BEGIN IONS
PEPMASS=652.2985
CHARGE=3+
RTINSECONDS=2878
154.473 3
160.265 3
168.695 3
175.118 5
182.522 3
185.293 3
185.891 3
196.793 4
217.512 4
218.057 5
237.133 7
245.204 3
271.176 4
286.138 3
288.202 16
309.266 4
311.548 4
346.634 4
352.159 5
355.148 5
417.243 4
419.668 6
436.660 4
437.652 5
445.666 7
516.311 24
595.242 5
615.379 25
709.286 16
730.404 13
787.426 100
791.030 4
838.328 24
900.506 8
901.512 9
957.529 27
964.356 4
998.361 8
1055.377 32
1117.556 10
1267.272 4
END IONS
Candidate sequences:
#1 VHDENNEC[Carbamidomethyl]GIGDVVEIR: 99%
Modified residues: carbamidomethylation on C8 | Monoisotopic mass: 1953.8851 Da | Bond coverage: 14 of 16 | Specificity: one end was not made by the enzyme | Residues whose order the peaks leave open: V1-H2, E4-N5
Fragment assignments:
175.12 → y1
288.20 → y2
417.24 → y3
516.31 → y4
615.38 → y5
730.40 → y6
787.43 → y7
900.51 → y8
957.53 → y9
1117.56 → y10
237.13 → b2
352.16 → b3
595.24 → b5
709.29 → b6
355.15 → b6++
838.33 → b7
419.67 → b7++
998.36 → b8
1055.38 → b9
271.18 → y2-NH3
346.63 → b6-NH3++
218.06 → internal-C[Carbamidomethyl]G
286.14 → internal-IGD

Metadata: Protein digestion was performed with trypsin. Fragmentation by HCD; spectra measured on Orbitrap Fusion Lumos.